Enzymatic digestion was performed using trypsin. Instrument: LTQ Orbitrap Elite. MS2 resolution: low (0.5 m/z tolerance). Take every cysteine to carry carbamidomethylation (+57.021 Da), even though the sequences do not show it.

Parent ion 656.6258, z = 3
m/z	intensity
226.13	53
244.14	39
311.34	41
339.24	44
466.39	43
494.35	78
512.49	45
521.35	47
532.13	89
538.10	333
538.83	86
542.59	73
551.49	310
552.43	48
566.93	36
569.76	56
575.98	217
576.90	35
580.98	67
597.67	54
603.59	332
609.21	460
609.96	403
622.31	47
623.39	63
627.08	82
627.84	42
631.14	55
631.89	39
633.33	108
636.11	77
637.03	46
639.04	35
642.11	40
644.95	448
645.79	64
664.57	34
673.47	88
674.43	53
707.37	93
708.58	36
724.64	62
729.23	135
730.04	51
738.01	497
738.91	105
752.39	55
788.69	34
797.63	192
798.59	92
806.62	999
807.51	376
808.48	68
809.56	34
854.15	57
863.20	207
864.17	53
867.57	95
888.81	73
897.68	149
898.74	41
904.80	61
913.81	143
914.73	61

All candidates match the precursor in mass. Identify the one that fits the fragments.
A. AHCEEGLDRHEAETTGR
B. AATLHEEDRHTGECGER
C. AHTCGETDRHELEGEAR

Answer: B
The number of matched b and y ions is 4 for A, 20 for B and 3 for C.

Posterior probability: 99%
Fragment matches: {"806.62": "y13^2", "738.01": "y12^2", "609.21": "y10^2", "538.10": "y13^3", "551.49": "y9^2", "575.98": "y14^3", "863.20": "y14^2", "797.63": "y13-H2O^2", "897.68": "b16^2", "913.81": "y15^2", "633.33": "y5-NH3 or y16^3", "867.57": "b8", "707.37": "y6", "673.47": "y11^2", "494.35": "b5", "580.98": "b10^2", "623.39": "b6", "752.39": "b7", "521.35": "y4", "512.49": "b9^2", "339.24": "b4-H2O", "244.14": "b3"}